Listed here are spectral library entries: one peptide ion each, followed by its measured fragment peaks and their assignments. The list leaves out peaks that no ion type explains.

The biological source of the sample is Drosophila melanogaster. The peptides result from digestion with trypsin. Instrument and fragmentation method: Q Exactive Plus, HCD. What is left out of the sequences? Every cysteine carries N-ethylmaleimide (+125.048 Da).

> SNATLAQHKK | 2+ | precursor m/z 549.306
84.081  20% = immonium K-NH3
86.097  5% = immonium L/I
101.108  4% = immonium K
110.072  5% = immonium H
129.102  26% = y1-H2O
130.087  10% = y1-NH3
147.113  25% = y1
173.092  6% = int. AT
174.088  11% = a2
185.056  14% = b2-NH3
202.082  100% = b2
256.094  8% = b3-NH3
266.162  8% = int. HK
273.119  44% = b3
275.209  14% = y2
313.189  4% = int. LAQ
337.163  5% = int. AQH
356.157  17% = b4-H2O
357.141  9% = b4-NH3
374.167  13% = b4
412.267  21% = y3
413.251  7% = y7++
448.770  29% = y8++
465.259  7% = int. AQHK
505.793  15% = y9++
523.303  6% = y4-NH3
540.300  33% = precursor-H2O++
540.795  46% = precursor-NH3++
611.363  49% = y5
724.447  45% = y6
823.410  5% = b8
825.494  57% = y7
896.533  35% = y8
951.507  14% = b9
Certainty: almost certain, 99%

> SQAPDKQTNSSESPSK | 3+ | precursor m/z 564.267
129.102  10% = y1-H2O
147.113  6% = y1
169.098  3% = int. AP
188.103  6% = a2
199.071  8% = b2-NH3
213.087  6% = int. PD
216.098  100% = b2
234.144  3% = y2
270.108  5% = b3-NH3
287.135  26% = b3
331.198  20% = y3
341.182  6% = int. PDK
412.219  5% = int. APDK
418.230  16% = y4
547.271  4% = y5
558.595  5% = precursor-NH3+++
596.795  16% = y11++
628.285  3% = b12-H2O++
634.303  7% = y6
654.308  4% = y12++
693.829  11% = y13-H2O++
694.322  13% = y13-NH3++
702.834  66% = y13++
721.338  18% = y7
729.344  7% = y14-H2O++
729.845  15% = y14-NH3++
738.353  72% = y14++
755.369  4% = b7
793.868  3% = y15-NH3++
835.379  9% = y8
918.423  3% = y9-H2O
936.425  7% = y9
1047.458  4% = y10-NH3
1064.487  9% = y10
Certainty: almost certain, 99%

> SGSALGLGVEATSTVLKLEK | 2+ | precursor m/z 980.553
147.113  15% = y1
201.124  9% = int. TV
214.083  7% = b3-H2O
216.098  4% = int. GSA
232.093  7% = b3
258.145  10% = y2-H2O
276.156  8% = y2
285.120  25% = b4-H2O
303.130  20% = b4
388.219  19% = a5
389.241  18% = y3
398.204  12% = b5-H2O
416.214  16% = b5
445.242  7% = a6
455.225  24% = b6-H2O
473.236  17% = b6
517.335  11% = y4
558.325  16% = a7
568.310  24% = b7-H2O
586.320  23% = b7
615.347  5% = a8
625.330  14% = b8-H2O
630.417  13% = y5
643.343  9% = b8
714.419  4% = a9
724.402  11% = b9-H2O
742.411  7% = b9
744.441  8% = y14++
772.950  24% = y15++
829.491  14% = y16++
853.439  5% = b10-H2O
865.010  11% = y17++
871.455  5% = b10
917.567  7% = y8
942.494  4% = b11
971.552  19% = precursor-H2O++
1018.617  17% = y9
1089.652  28% = y10
1218.696  61% = y11
1312.684  5% = b15-H2O
1317.768  20% = y12
1374.786  100% = y13
1487.875  18% = y14
1544.890  49% = y15
1657.986  7% = y16
Certainty: almost certain, 99%